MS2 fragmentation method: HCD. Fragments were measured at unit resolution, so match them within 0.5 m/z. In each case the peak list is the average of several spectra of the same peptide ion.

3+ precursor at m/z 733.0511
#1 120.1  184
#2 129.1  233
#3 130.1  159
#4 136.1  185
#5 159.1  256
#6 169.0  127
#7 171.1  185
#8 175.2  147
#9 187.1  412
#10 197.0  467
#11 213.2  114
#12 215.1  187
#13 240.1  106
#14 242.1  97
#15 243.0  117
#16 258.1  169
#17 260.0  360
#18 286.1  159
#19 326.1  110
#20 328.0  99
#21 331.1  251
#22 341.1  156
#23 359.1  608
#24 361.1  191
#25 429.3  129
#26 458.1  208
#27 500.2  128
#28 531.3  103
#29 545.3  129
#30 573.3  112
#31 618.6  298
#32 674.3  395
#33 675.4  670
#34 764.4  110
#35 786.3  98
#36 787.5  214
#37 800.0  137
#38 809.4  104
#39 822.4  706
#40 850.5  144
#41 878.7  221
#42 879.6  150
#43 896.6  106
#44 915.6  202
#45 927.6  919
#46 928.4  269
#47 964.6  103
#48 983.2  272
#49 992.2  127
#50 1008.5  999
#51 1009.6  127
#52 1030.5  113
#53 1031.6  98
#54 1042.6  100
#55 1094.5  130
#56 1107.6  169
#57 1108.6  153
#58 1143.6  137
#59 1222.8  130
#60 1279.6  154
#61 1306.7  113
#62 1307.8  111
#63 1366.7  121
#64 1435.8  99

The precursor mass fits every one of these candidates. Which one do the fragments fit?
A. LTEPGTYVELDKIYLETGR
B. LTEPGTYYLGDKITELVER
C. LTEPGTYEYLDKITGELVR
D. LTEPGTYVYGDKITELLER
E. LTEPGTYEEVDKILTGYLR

Candidate C: LTEPGTYEYLDKITGELVR. Matched ions (b and y): 11 for A, 9 for B, 17 for C, 9 for D and 10 for E.

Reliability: very strong
Fragment annotation:
136.1: immonium Y
175.2: y(1)
187.1: a(2)
197.0: b(2)-H2O
215.1: b(2)
326.1: b(3)-H2O
573.3: y(5)
674.3: y(6)
787.5: y(7)
800.0: y(13) 2+
850.5: y(14) 2+
915.6: y(8)
927.6: y(16) 2+
992.2: y(17) 2+
1030.5: y(9)
1042.6: y(18) 2+
1143.6: y(10)
1306.7: y(11)
1307.8: y(11) isotope
1435.8: y(12)